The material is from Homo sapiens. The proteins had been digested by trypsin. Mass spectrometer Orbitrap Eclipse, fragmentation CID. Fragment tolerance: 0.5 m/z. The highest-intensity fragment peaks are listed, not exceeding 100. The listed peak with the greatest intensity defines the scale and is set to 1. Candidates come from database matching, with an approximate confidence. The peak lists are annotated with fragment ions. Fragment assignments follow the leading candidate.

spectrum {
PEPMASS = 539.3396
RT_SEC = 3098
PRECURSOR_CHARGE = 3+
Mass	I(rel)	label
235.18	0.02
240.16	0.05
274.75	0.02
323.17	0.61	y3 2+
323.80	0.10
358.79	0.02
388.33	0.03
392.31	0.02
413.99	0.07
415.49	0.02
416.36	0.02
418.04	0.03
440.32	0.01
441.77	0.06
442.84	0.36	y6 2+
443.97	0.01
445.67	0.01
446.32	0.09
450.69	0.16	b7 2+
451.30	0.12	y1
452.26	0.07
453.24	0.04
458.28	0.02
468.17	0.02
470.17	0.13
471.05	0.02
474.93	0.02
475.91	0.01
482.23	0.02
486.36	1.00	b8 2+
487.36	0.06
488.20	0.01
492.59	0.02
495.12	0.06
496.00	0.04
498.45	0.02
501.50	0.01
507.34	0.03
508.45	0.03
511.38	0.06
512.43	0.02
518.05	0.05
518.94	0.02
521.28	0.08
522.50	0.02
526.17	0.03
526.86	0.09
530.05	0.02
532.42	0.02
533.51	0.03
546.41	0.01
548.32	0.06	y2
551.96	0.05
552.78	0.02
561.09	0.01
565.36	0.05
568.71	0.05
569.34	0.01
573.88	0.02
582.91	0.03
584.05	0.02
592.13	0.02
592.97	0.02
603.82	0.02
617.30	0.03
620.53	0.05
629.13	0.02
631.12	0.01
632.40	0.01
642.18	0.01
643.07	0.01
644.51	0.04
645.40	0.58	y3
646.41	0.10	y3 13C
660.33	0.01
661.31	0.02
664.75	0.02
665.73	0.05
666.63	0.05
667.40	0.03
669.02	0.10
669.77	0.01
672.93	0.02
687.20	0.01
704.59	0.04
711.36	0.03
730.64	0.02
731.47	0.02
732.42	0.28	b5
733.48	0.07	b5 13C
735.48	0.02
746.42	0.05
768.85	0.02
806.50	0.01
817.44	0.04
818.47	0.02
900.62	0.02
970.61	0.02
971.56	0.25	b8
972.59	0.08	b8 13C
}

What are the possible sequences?
(tmtpro)-ASGLVPAAPPK(tmtpro) (confidence 0.99)

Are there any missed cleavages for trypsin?
Count: 0.

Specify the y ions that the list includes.
y1, y2, y3 and y6.

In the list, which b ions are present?
b5, b7 and b8.

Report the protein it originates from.
Microtubule-associated protein 4 (MAP4, P27816), residues 744 to 754.